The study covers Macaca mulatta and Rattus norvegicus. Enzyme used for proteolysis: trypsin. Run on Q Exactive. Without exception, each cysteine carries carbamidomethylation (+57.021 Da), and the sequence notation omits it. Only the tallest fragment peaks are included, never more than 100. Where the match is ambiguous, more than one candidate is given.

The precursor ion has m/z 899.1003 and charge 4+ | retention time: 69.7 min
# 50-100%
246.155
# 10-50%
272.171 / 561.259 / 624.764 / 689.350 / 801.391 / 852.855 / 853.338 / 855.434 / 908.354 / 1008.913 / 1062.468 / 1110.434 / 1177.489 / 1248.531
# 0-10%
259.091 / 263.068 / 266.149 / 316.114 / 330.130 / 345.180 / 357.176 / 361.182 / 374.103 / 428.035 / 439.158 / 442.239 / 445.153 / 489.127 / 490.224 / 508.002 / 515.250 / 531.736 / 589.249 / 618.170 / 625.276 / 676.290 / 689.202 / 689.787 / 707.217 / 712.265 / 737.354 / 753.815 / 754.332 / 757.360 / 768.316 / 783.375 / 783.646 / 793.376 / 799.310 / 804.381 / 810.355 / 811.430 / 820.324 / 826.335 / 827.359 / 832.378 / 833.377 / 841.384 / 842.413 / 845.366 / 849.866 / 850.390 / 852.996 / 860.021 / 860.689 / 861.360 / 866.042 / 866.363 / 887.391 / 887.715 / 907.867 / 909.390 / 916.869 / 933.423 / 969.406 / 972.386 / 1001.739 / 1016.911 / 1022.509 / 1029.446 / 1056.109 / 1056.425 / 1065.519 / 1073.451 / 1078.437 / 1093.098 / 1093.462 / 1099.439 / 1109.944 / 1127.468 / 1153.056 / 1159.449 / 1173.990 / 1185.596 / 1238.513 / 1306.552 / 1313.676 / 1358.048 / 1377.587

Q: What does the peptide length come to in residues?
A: The peptide has 31 residues.

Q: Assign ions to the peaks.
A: 246.155 y(2), 316.114 DEA internal, 330.130 b(3), 345.180 y(6) 2+, 361.182 y(3), 445.153 b(4), 490.224 y(4), 531.736 y(9) 2+, 561.259 y(5), 589.249 y(10) 2+, 624.764 y(11) 2+, 689.202 b(6)-H2O, 689.350 y(6), 707.217 b(6), 753.815 y(13) 2+, 804.381 y(7), 916.869 y(16)-H3PO4 2+, 933.423 y(8), 1016.911 y(18)-H3PO4 2+, 1062.468 y(9), 1109.944 y(20)-H3PO4 2+, 1173.990 y(21)-H3PO4 2+, 1177.489 y(10), 1238.513 y(22)-H3PO4 2+, 1248.531 y(11), 1377.587 y(12)

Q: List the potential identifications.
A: AEEDM[Oxidation]DEAIEKGEAEQS[Phospho]EEEADEEDKAEDAR (confidence 99%)

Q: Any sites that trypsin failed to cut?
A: The sequence shows 2: after K11 and K26.

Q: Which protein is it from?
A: Microtubule-associated protein 1B (EGK_16567, G7MU92, Macaca mulatta), residues 1000 to 1030 (shared; other genes: 1).

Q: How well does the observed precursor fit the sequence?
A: Theoretical m/z 899.0993; mass error +1.1 ppm.

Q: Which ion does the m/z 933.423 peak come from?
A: The annotation at m/z 933.423 is y(8), which stands for the last 8 residues (EDKAEDAR), charge 1+.